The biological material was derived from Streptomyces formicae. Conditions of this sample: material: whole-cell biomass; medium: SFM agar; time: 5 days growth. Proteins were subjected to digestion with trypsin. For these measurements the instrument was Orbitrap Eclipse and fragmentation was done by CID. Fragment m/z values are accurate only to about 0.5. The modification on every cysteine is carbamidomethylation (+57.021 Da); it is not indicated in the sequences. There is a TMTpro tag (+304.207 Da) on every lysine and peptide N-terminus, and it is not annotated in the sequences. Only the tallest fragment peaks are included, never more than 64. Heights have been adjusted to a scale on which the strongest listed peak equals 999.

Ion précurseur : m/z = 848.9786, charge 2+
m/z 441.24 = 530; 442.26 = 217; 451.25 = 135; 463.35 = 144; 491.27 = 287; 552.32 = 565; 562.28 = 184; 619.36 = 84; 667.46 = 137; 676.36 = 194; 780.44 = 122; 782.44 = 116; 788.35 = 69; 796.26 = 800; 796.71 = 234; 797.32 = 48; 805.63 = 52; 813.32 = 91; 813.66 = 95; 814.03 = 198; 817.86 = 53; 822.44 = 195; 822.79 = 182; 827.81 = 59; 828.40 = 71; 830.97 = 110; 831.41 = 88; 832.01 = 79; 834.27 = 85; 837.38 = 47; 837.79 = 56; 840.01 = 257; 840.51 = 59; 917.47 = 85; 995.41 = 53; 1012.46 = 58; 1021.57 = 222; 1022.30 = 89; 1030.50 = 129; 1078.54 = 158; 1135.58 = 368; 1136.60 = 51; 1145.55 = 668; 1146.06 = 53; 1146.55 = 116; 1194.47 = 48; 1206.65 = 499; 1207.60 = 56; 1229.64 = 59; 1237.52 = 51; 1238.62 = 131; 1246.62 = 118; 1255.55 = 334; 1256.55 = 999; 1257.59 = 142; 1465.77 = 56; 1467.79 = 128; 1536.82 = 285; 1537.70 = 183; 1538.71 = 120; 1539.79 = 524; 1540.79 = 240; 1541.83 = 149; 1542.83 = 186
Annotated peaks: b9 = 1145.55, y2 = 552.32, y10 = 1206.65, y9 = 1135.58, b1 = 491.27, prec-H2O++ = 840.01, y7 = 1021.57, b4 = 676.36, b2 = 562.28, y8 = 1078.54, a1 = 463.35, y3 = 667.46, y1 = 451.25, b8 = 1030.50, y4 = 780.44, b10 = 1246.62, b7 = 917.47, b3 = 619.36, b10-NH3 = 1229.64, b8-H2O = 1012.46, y10 M+1 = 1207.60, y9 M+1 = 1136.60
Interpretation: WAGGPGSIDTK
Confidence: 99%
Monoisotopic mass: 1695.9441 Da
Backbone bonds with an ion: 8 of 10
From protein: Membrane protein (KY5_4097, A0A291QCD8)
Order not shown by the fragments: P5-S7